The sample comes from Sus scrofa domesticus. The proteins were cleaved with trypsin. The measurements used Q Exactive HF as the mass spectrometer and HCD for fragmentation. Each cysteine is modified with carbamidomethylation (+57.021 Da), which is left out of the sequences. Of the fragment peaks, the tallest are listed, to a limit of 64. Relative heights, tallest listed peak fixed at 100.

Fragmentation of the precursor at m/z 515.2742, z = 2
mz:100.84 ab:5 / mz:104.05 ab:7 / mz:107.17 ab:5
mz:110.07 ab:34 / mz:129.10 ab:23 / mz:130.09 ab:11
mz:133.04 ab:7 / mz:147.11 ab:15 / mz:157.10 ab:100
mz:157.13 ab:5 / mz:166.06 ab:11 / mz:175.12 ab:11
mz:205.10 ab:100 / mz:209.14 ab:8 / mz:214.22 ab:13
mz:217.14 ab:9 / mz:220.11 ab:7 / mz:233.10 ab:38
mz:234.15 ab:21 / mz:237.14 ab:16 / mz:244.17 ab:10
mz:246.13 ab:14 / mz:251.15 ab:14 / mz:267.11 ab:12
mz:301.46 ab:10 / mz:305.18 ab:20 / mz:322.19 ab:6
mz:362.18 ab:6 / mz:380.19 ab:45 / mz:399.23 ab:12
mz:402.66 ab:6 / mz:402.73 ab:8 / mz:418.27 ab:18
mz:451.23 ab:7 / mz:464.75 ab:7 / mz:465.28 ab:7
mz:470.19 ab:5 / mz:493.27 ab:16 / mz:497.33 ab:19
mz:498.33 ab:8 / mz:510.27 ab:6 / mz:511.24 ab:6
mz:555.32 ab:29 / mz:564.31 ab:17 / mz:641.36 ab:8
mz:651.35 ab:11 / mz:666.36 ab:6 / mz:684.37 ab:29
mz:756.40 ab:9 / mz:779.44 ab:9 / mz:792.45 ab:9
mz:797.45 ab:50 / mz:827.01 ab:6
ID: TMLEHLASK (secure, 99%)
Calculated mass: 1028.5325 Da
Precursor error: +1.3 ppm
Backbone bonds with an ion: 8 of 8
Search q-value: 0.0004
Residues the ladder does not order: none
Assignments: 147.11 y1, 234.15 y2, 305.18 y3, 418.27 y4, 555.32 y5, 684.37 y6, 797.45 y7, 399.23 y7²⁺, 464.75 y8²⁺, 233.10 b2, 129.10 y1-H2O, 130.09 y1-NH3, 666.36 y6-H2O, 779.44 y7-H2O, 205.10 a2, 251.15 int(HL), 267.11 int(EH), 380.19 int(LEH), 451.23 int(EHLA), 493.27 int(LEHL), 511.24 int(MLEH), 104.05 Imm-M, 110.07 Imm-H